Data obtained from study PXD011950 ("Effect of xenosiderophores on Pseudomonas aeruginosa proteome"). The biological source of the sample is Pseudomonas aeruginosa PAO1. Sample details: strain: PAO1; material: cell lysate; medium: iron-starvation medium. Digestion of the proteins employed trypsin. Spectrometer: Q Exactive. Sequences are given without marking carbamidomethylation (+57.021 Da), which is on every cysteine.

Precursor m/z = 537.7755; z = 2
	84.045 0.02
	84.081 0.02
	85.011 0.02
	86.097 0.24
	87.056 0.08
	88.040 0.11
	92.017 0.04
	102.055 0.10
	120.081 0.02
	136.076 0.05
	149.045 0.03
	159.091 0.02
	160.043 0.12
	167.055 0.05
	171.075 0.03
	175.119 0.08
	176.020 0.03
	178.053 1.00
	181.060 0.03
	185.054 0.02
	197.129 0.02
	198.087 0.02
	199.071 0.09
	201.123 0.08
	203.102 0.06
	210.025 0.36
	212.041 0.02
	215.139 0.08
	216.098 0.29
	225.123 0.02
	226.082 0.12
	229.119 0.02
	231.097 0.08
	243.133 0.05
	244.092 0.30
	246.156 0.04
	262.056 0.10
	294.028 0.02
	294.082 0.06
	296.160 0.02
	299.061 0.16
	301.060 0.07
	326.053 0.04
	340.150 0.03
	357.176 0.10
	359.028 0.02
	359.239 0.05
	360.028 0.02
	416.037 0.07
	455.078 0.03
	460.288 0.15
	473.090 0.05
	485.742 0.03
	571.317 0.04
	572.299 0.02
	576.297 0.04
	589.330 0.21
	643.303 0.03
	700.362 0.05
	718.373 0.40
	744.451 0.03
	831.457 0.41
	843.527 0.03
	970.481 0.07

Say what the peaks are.
175.119 is y1 +R; 246.156 is y2 +A; 359.239 is y3 +L; 460.288 is y4 +T; 589.330 is y5 +E; 718.373 is y6 +E; 831.457 is y7 +L; 244.092 is b2 +NE; 357.176 is b3 +L; 571.317 is y5-H2O; 572.299 is y5-NH3; 700.362 is y6-H2O; 226.082 is b2-H2O; 340.150 is b3-NH3; 87.056 is a1; 216.098 is a2; 197.129 is int TL-H2O; 203.102 is int ET-CO; 215.139 is int TL; 225.123 is int EL-H2O; 231.097 is int ET; 243.133 is int EL; 84.045 is imm. E-H2O; 86.097 is imm. L/I; 102.055 is imm. E

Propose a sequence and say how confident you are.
{"NELEETLAR": "99%"}

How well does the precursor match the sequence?
The calculated value is m/z 537.7749, and the resulting error is +1.1 ppm.